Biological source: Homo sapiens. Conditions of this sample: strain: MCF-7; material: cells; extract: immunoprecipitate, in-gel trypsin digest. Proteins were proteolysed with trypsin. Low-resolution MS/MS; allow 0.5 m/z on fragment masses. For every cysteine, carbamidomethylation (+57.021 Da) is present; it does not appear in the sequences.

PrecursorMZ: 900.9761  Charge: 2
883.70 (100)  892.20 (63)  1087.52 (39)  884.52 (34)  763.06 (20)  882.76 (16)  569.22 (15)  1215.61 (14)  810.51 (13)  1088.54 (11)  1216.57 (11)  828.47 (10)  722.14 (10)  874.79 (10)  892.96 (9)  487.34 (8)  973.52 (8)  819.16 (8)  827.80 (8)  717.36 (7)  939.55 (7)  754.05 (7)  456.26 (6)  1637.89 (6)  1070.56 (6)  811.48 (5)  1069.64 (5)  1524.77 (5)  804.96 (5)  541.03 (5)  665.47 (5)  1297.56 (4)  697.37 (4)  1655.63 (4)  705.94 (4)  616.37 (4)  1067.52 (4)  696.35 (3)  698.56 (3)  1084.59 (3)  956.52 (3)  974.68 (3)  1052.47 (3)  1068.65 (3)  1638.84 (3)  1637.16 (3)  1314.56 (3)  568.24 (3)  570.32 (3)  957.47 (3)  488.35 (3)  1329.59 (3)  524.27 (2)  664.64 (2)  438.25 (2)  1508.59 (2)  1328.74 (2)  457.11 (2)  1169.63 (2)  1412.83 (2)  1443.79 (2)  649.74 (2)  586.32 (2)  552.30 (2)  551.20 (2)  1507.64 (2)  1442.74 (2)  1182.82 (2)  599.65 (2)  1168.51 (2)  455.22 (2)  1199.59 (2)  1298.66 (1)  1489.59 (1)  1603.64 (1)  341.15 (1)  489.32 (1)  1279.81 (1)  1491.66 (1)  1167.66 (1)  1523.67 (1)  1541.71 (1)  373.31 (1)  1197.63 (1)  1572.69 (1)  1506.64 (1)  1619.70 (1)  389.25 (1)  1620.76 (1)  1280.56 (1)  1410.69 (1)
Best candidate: QTENLKNQQTENLLK
Est. probability: 99%
PTMs: none
Calculated mass: 1799.9377 Da
Precursor mass error: -0.1 ppm
Share of listed intensity explained: 48%
Bonds covered: 9 of 14
Protein's organism: Homo sapiens
Observed mass: 1799.938 Da
Residues whose order the peaks leave open: Q1-E3, N12-L13, L14-K15
Labelled peaks: parent-18^2 892.20; y9 1087.52; b5-17 569.22; y10 1215.61; b7-18 810.51; y9 M+1 1088.54; y10 M+1 1216.57; b7 or y7-17 828.47; y12^2 722.14; y4 487.34; y8 973.52; y6 717.36; b8-17 939.55; b4-17 456.26; b14-17 1637.89; y9-17 1070.56; y9-18 1069.64; b13-17 1524.77; b11-17 1297.56; b6-17 697.37; y5 616.37; b9-17 1067.52; b6-18 696.35; b9 1084.59; y8 M+1 974.68; b9-17 M+1 1068.65; b14-17 M+1 1638.84; b11 1314.56; b5-18 568.24; b5-17 M+1 570.32; y4 M+1 488.35; y11 1328.74; b4-17 M+1 457.11; b11-17 M+1 1298.66; b13 1541.71